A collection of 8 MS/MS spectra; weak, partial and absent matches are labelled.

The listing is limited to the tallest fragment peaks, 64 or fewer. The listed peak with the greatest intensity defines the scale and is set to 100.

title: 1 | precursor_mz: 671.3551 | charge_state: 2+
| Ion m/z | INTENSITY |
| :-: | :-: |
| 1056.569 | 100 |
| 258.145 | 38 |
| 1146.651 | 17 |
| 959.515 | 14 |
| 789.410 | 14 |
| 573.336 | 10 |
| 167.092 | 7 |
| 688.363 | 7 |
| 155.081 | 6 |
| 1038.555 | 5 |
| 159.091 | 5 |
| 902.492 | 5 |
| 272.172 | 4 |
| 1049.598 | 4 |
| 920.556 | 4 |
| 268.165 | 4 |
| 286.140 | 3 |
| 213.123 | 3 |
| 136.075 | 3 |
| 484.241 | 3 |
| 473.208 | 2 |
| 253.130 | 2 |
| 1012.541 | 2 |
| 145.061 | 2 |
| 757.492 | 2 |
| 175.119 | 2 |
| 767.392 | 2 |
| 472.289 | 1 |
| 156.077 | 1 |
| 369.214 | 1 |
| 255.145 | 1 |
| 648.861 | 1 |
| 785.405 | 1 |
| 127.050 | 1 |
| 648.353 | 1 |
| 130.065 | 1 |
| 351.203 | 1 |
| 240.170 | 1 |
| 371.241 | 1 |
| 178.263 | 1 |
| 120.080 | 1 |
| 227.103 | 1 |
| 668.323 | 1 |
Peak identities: a1 = 145.061, internal PG = 155.081, y1 = 175.119, y2-NH3 = 255.145, a2 = 258.145, internal IPG = 268.165, y2 = 272.172, b2 = 286.140, internal PGLT = 369.214, y3 = 371.241, y4 = 472.289, internal PGLTD = 484.241, y5 = 573.336, y6 = 688.363, y7 = 789.410, y8 = 902.492, y9 = 959.515, y10-H2O = 1038.555, y10 = 1056.569
Sequences that fit:
- [+57.0215]-DIPGLTDTTVPR - likely, 70%

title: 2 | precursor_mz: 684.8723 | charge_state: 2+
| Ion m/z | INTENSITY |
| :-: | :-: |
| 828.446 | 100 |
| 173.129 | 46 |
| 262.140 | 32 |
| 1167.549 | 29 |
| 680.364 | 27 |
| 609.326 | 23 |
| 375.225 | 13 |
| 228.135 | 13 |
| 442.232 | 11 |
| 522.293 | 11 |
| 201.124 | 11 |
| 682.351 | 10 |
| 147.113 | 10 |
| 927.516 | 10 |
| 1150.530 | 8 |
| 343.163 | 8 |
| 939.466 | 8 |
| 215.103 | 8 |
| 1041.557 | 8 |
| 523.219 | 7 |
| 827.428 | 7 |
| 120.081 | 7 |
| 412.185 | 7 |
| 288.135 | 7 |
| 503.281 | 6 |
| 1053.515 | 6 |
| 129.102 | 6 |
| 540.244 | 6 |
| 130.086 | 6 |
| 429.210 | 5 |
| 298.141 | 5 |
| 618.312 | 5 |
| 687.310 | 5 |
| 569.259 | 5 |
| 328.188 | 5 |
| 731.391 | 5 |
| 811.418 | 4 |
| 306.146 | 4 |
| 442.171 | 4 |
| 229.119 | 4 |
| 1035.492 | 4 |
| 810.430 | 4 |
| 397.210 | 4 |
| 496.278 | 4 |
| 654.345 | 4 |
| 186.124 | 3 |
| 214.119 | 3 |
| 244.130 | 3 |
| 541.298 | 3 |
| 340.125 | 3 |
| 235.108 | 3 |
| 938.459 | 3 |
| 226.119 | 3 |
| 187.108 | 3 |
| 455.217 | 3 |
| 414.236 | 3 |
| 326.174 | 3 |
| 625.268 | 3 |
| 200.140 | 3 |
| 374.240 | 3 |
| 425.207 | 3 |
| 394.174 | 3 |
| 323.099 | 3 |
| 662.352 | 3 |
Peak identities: imm F = 120.081, y1-H2O = 129.102, y1-NH3 = 130.086, y1 = 147.113, internal LN-CO = 200.140, internal ID-CO = 201.124, internal LN = 228.135, internal ID = 229.119, internal SF = 235.108, y2-H2O = 244.130, y2 = 262.140, internal FAS-H2O = 288.135, internal FAS = 306.146, y3 = 375.225, y4 = 522.293, y5 = 609.326, y6-H2O = 662.352, y6 = 680.364, y7 = 827.428, b8-H2O = 828.446
Sequences that fit:
- ALNNKFASFIDK isolated at M+1 - near certain, 99%
Monoisotopic mass: 1366.7245 Da
Matched intensity: 51%
Residues whose order the peaks leave open: A1-K5

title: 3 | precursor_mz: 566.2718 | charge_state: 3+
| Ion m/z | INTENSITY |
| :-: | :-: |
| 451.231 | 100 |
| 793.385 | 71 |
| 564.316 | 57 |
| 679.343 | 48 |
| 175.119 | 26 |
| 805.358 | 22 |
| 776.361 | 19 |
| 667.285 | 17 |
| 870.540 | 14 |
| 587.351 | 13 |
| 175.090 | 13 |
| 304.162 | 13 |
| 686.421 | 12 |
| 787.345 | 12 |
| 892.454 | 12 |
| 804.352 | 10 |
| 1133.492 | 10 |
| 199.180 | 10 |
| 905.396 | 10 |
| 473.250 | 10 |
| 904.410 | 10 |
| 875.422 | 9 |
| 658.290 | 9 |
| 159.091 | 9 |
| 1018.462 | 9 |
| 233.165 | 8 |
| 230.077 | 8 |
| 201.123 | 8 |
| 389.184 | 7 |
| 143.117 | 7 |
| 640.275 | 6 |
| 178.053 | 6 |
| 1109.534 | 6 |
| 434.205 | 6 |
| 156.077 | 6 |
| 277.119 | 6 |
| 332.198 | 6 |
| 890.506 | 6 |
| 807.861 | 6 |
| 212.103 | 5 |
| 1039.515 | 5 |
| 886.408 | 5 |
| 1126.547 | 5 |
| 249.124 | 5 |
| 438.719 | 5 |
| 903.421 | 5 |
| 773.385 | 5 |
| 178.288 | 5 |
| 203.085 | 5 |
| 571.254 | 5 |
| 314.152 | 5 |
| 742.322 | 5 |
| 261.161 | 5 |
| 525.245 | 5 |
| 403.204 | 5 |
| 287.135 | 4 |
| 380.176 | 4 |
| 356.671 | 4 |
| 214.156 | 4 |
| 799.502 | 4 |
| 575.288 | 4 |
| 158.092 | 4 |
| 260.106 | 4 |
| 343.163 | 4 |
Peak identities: y1-NH3 = 158.092, y1 = 175.119, b3-H2O = 212.103, internal ND = 230.077, internal IF-CO = 233.165, internal FE-CO = 249.124, internal IF = 261.161, internal FE = 277.119, y2-NH3 = 287.135, y2 = 304.162, internal NDI = 343.163, internal TGIM = 403.204, y3-NH3 = 434.205, y3 = 451.231, y4 = 564.316, b6 = 571.254, b7-H2O = 640.275, b7 = 658.290, y5 = 679.343, y6-NH3 = 776.361, b8-H2O = 787.345, y6 = 793.385, b8 = 805.358, y7-NH3 = 875.422, b9-H2O = 886.408, y7 = 892.454, b9 = 904.410, b10 = 1018.462, y8 = 1039.515, y9-NH3 = 1109.534, y9 = 1126.547, b11 = 1133.492
Sequences that fit:
- ATGIMN[-17.0265]SFVNDIFER - likely, 70%

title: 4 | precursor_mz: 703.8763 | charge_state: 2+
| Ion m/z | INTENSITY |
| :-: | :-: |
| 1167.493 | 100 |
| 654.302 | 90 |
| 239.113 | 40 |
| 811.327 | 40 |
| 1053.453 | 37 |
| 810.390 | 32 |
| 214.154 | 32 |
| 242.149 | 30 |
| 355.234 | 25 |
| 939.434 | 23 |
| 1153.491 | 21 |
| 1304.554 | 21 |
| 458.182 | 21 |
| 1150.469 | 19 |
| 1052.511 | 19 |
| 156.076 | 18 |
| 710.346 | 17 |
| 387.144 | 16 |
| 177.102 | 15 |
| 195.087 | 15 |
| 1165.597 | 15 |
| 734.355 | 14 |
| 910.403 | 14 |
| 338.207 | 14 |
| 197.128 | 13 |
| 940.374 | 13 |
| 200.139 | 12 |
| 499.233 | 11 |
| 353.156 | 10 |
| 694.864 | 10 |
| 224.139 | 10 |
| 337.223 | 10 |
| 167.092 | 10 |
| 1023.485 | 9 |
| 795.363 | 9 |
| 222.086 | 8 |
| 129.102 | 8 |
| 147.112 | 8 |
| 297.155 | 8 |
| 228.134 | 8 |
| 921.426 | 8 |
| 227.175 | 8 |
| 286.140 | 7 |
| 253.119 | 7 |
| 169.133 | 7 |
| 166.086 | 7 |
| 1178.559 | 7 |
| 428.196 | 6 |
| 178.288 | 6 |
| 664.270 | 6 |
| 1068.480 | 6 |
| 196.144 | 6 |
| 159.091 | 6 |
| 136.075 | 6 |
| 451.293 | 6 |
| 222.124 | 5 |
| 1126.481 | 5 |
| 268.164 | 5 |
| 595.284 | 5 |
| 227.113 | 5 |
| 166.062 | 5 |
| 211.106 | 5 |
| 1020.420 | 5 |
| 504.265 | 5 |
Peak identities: y1 = 156.076, a2 = 214.154, b2-H2O = 224.139, y2 = 227.113, b2 = 242.149, internal PVA = 268.164, internal EGV = 286.140, b3-H2O = 337.223, b3-NH3 = 338.207, b3 = 355.234, y3 = 387.144, internal PVAC[+57.0215] = 428.196, b4-NH3 = 451.293, y4 = 458.182, internal PVAC[+57.0215]A = 499.233, y6 = 654.302, precursor-H2O²⁺ = 694.864, y8 = 810.390, y9-H2O = 921.426, y9 = 939.434, y10 = 1052.511, y11 = 1165.597
Sequences that fit:
- QLLLEGVPVAC[+57.0215]AH - near certain, 99%
Monoisotopic mass: 1405.7388 Da
Precursor error: -0.5 ppm
Matched intensity: 41%
Residues whose order the peaks leave open: Q1-L2, G6-V7, P8-V9

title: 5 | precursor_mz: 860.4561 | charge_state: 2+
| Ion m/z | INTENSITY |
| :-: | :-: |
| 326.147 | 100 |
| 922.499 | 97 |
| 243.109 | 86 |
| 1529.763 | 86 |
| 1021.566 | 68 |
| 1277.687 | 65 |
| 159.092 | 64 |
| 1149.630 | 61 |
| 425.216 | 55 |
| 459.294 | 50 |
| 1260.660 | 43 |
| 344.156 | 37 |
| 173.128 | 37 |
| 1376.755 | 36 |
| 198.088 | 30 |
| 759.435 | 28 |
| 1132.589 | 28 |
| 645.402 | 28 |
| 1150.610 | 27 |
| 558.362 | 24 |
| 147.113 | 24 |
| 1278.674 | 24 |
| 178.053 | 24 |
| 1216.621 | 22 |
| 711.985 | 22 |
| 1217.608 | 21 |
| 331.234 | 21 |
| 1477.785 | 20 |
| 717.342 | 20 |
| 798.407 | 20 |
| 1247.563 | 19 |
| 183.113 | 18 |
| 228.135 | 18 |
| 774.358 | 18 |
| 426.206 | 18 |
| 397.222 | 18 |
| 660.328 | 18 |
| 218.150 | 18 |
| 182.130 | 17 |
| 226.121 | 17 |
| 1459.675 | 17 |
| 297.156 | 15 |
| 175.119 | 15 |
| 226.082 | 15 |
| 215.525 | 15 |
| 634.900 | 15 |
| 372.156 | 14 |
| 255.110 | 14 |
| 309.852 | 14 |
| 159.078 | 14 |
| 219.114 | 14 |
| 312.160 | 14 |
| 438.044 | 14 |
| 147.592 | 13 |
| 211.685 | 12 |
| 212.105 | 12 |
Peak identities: y1 = 147.113, y2 = 218.150, b2-NH3 = 226.082, internal VQ = 228.135, b2 = 243.109, b3-H2O = 326.147, y3 = 331.234, b3 = 344.156, b4-H2O = 425.216, y5 = 459.294, y6 = 558.362, y7 = 645.402, y8 = 759.435, b7 = 798.407, y9 = 922.499, y10 = 1021.566, y11-NH3 = 1132.589, y11 = 1149.630, y12-NH3 = 1260.660, y12 = 1277.687, y13 = 1376.755, y14 = 1477.785
Sequences that fit:
- [+57.0215]-GQTVQQVYNSVGALAK - toss-up, 60%

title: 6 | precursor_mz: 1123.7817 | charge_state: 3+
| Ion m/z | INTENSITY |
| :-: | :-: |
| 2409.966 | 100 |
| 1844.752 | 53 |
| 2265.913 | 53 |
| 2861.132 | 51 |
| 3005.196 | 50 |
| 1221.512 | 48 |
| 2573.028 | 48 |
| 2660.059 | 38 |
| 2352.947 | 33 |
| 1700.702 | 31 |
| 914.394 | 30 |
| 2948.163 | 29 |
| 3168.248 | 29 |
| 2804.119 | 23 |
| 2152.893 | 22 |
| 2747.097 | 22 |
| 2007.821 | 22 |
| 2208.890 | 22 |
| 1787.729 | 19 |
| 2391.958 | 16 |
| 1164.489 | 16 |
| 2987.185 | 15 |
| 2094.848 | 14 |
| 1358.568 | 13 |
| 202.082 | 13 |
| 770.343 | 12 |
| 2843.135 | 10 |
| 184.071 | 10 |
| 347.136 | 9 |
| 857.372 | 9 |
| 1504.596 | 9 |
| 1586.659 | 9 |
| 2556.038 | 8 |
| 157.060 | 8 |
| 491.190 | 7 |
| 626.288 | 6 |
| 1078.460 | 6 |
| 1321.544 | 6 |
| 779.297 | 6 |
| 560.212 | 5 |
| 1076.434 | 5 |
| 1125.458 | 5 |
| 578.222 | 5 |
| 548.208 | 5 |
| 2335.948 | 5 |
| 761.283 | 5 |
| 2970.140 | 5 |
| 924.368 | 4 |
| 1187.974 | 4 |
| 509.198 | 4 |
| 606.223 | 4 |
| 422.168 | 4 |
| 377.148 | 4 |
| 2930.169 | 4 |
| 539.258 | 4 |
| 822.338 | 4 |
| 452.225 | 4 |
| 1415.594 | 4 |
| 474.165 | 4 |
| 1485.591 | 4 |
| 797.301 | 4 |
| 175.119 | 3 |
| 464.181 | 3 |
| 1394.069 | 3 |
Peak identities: y1 = 175.119, b2-H2O = 184.071, b2 = 202.082, b3-H2O = 347.136, b4 = 422.168, y4 = 452.225, b5-H2O = 491.190, b5 = 509.198, y5 = 539.258, b6-H2O = 548.208, y6 = 626.288, y8 = 770.343, b9-H2O = 779.297, b9 = 797.301, y19²⁺ = 822.338, y9 = 857.372, y10 = 914.394, y25²⁺ = 1076.434, y12 = 1164.489, y13 = 1221.512, y14 = 1358.568, y15 = 1415.594, y18 = 1586.659, y20 = 1700.702, y21 = 1787.729, y22 = 1844.752, y23 = 2007.821, y24 = 2094.848, y26 = 2208.890, y27 = 2265.913, y28 = 2352.947, y29-H2O = 2391.958, y29 = 2409.966, y30 = 2573.028, y31 = 2660.059, y32 = 2747.097, y33 = 2804.119, y34-H2O = 2843.135, y34 = 2861.132, y35-H2O = 2930.169, y35 = 2948.163, y36-H2O = 2987.185, y36 = 3005.196, y37 = 3168.248
Sequences that fit:
- [+57.0215]-GSYGSGGSSYGSGGGSYGSGGGGGGHGSYGSGSSSGGYR - likely, 65%

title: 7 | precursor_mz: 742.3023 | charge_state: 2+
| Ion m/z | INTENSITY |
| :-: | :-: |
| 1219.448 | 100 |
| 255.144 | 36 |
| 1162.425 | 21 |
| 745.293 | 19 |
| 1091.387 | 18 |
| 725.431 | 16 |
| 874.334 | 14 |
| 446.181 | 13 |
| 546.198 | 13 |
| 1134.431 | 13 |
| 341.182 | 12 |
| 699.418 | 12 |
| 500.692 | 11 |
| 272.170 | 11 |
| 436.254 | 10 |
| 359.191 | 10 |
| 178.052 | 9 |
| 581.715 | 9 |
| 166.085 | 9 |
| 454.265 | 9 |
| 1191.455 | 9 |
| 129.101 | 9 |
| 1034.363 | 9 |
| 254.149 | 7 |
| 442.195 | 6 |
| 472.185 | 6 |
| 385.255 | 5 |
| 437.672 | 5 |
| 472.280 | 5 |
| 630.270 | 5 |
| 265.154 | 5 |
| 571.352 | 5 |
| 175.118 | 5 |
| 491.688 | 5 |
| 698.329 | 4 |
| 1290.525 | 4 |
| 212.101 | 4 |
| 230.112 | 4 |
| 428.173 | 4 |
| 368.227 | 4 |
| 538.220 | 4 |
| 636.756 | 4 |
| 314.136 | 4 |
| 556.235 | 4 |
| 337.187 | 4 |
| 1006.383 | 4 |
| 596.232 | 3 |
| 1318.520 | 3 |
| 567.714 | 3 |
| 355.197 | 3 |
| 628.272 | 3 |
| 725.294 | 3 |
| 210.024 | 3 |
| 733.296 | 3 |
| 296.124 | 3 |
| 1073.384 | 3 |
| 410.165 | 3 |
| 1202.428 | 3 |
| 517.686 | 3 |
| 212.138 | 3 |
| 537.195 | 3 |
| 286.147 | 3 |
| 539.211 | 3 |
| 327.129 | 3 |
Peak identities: y1 = 166.085, y2 = 265.154, b2 = 286.147, b3-H2O = 428.173, b7²⁺ = 437.672, b3 = 446.181, b8²⁺ = 517.686, b9-H2O²⁺ = 537.195, b9²⁺ = 546.198, b10²⁺ = 581.715, b5 = 630.270, precursor-H2O²⁺ = 733.296, b6 = 745.293, b7 = 874.334, b8 = 1034.363, b9-H2O = 1073.384, b9 = 1091.387, a10 = 1134.431, b10 = 1162.425, a11 = 1191.455, b11-NH3 = 1202.428, b11 = 1219.448, a12 = 1290.525, b12 = 1318.520
Sequences that fit:
- REC[+57.0215]PSDEC[+57.0215]GAGVF - near certain, 99%
Monoisotopic mass: 1482.5868 Da
Precursor error: +2.2 ppm
Matched intensity: 53%
Residues whose order the peaks leave open: R1-E2, P4-S5

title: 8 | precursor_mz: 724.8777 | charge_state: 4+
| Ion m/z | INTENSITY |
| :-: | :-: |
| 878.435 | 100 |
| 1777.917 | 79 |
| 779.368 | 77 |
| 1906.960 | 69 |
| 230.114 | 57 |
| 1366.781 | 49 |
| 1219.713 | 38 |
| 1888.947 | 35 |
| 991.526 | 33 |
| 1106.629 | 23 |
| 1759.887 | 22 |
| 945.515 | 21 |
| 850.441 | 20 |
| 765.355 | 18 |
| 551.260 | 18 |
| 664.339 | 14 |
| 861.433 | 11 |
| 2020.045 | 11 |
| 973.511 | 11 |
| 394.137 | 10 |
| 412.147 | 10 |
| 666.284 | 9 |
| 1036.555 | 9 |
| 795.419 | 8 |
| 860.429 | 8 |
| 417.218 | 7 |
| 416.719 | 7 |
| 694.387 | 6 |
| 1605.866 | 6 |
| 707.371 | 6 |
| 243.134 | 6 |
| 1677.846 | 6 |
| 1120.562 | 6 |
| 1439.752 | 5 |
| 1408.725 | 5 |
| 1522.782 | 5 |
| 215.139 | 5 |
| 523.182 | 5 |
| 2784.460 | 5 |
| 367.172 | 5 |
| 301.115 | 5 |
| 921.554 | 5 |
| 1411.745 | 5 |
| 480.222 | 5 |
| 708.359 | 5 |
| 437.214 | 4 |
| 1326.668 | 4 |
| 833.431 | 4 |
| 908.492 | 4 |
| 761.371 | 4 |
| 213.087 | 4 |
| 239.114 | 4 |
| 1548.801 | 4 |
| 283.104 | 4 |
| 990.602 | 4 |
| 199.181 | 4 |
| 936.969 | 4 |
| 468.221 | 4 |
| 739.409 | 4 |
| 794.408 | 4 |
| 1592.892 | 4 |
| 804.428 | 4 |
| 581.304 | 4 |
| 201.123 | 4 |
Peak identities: internal LE-CO = 215.139, internal LE = 243.134, internal EGN-H2O = 283.104, internal EGN = 301.115, internal GNEQ[-17.0265] = 412.147, b4 = 437.214, b5 = 551.260, b6 = 664.339, y13²⁺ = 739.409, y14-NH3²⁺ = 795.419, b8-NH3 = 860.429, b9-NH3 = 973.511, y10 = 1106.629, y11 = 1219.713, y12 = 1366.781, y16 = 1777.917, y17-H2O = 1888.947, y17 = 1906.960, y18 = 2020.045
Sequences that fit:
- LGEHNINVLEGNEQ[-17.0265]FIDAANIIKHPK - long shot, 30%
- LGEHNINVLEGN[-17.0265]EQFIDAANIIKHPK - long shot, 10%

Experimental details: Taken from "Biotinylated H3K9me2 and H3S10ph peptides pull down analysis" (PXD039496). The sample was prepared from Mus musculus. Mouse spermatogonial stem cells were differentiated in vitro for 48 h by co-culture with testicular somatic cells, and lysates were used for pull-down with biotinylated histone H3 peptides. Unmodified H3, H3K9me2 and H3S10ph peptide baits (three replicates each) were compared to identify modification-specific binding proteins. Digestion protease: trypsin. Tandem mass spectra were obtained on Orbitrap Fusion Lumos. Fragments with a clear isotope pattern were recalculated as singly charged ions.